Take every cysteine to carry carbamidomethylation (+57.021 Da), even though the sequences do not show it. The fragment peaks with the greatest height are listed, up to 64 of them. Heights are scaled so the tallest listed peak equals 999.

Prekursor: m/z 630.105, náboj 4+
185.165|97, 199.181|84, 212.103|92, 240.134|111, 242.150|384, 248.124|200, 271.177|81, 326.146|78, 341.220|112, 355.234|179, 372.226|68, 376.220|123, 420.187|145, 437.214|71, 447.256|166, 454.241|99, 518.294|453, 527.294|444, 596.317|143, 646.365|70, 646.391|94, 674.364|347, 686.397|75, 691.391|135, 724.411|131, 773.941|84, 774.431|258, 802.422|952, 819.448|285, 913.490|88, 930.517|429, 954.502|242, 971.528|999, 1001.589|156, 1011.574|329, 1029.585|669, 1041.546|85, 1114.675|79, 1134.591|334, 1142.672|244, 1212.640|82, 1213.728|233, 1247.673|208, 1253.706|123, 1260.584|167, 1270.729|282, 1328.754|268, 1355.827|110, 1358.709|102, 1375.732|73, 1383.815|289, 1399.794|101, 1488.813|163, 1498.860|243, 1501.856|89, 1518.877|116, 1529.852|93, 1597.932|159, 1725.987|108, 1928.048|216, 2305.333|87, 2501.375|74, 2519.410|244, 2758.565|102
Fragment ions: int PN 212.103, int LQ 242.150, y(2) 248.124, int KAA 271.177, int PNN 326.146, int VLQ 341.220, int LQL 355.234, int AAKT 372.226, y(3) 376.220, y(4) 447.256, int PNNK 454.241, y(5) 518.294, b(5) 527.294, int PNNKAA 596.317, a(6) 646.365, y(6) 646.391, b(6) 674.364, b(13)++ 773.941, a(7) 774.431, b(7) 802.422, b(8)-NH3 913.490, b(8) 930.517, y(9)-NH3 954.502, y(9) 971.528, a(9) 1001.589, b(9)-H2O 1011.574, b(9) 1029.585, a(10) 1114.675, y(10) 1134.591, b(10) 1142.672, y(11) 1247.673, b(11)-NH3 1253.706, b(11) 1270.729, y(12)-NH3 1358.709, y(12) 1375.732, b(12) 1383.815, y(13) 1488.813, b(13)-NH3 1529.852
Sequence: LARADFQKVLQLYPNNKAAKTQ (99%)
Modifications: none; Intensity explained: 72%; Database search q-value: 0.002; From protein: Peptidyl-prolyl cis-trans isomerase FKBP4 (FKBP4, Q02790); Protein's organism: Homo sapiens

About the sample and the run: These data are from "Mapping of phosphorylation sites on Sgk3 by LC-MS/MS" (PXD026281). The sample originates from Homo sapiens. Affinity- and ion-exchange-purified Sgk3 was reduced, alkylated with iodoacetamide, digested with GluC in urea/ammonium bicarbonate, and desalted on C18 stagetips. Nano-LC on a C18 column with a 60 min gradient, then data-dependent HCD on a Q Exactive HF or HF-X. enzyme=Glu-C. Fragments with a clear isotope pattern were recalculated as singly charged ions.